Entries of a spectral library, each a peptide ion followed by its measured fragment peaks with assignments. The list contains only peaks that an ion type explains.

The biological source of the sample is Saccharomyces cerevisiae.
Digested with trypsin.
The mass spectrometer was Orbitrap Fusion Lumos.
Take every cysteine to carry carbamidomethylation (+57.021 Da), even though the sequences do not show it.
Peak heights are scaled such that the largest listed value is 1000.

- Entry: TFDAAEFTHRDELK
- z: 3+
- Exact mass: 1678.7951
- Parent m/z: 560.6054
| m/z | relative abundance | Annotation |
| --- | --- | --- |
| 1245.623 | 15 | y10 |
| 1174.585 | 38 | y9 |
| 1045.543 | 76 | y8 |
| 898.475 | 77 | y7 |
| 880.464 | 10 | y7-H2O |
| 797.427 | 56 | y6 |
| 789.882 | 131 | y13^2 |
| 780.877 | 17 | y13-H2O^2 |
| 716.348 | 1000 | y12^2 |
| 710.811 | 10 | b12^2 |
| 707.343 | 91 | y12-H2O^2 |
| 660.368 | 33 | y5 |
| 658.834 | 261 | y11^2 |
| 649.829 | 23 | y11-H2O^2 |
| 623.315 | 144 | y10^2 |
| 614.310 | 15 | y10-H2O^2 |
| 587.797 | 62 | y9^2 |
| 578.792 | 18 | y9-H2O^2 |
| 523.276 | 60 | y8^2 |
| 389.240 | 19 | y3 |
| 387.152 | 26 | internal DAAE |
| 371.229 | 15 | y3-H2O |
| 364.151 | 56 | b3 |
| 346.140 | 11 | b3-H2O |
| 334.140 | 11 | internal FDA |
| 263.103 | 27 | internal FD |
| 260.197 | 61 | y2 |
| 258.109 | 34 | internal DAA |
| 249.124 | 88 | b2 |
| 235.108 | 13 | internal FD-CO |
| 221.129 | 661 | a2 |
| 201.087 | 17 | internal AE |
| 187.071 | 30 | internal DA |
| 159.077 | 20 | internal DA-CO |
Estimated probability: 0.99

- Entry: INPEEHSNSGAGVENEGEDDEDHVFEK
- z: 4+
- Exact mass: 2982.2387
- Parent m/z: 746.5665
| m/z | relative abundance | Annotation |
| --- | --- | --- |
| 1691.670 | 173 | y14 |
| 1673.645 | 159 | y14-H2O |
| 1562.624 | 316 | y13 |
| 1448.582 | 313 | y12 |
| 1319.539 | 1000 | y11 |
| 1301.536 | 144 | y11-H2O |
| 1262.519 | 320 | y10 |
| 1193.515 | 169 | b12 |
| 1176.489 | 294 | b12-NH3 |
| 1133.473 | 650 | y9 |
| 1132.461 | 142 | y21^2 |
| 1065.459 | 557 | b10 |
| 1018.446 | 301 | y8 |
| 988.410 | 194 | y18^2 |
| 919.378 | 899 | y25^3 |
| 846.336 | 223 | y14^2 |
| 837.331 | 397 | y14-H2O^2 |
| 782.316 | 315 | y13^2 iso1 |
| 781.815 | 299 | y13^2 |
| 774.378 | 225 | y6 |
| 725.296 | 189 | y12^2 iso1 |
| 724.794 | 166 | y12^2 |
| 703.303 | 138 | b6-NH3 |
| 660.775 | 271 | y11^2 iso1 |
| 660.273 | 190 | y11^2 |
| 659.352 | 286 | y5 |
| 580.236 | 172 | internal PEEHS |
| 567.242 | 183 | y9^2 |
| 533.233 | 285 | b10^2 |
| 522.293 | 288 | y4 |
| 509.727 | 210 | y8^2 |
| 493.204 | 185 | internal PEEH |
| 423.224 | 668 | y3 |
| 356.145 | 161 | internal PEE |
| 276.156 | 157 | y2 |
| 258.145 | 199 | y2-H2O |
| 244.092 | 207 | internal EN |
| 228.134 | 878 | b2 |
| 226.082 | 161 | internal EN-H2O |
| 211.108 | 325 | b2-NH3 |
| 200.139 | 291 | a2 |
Estimated probability: 0.99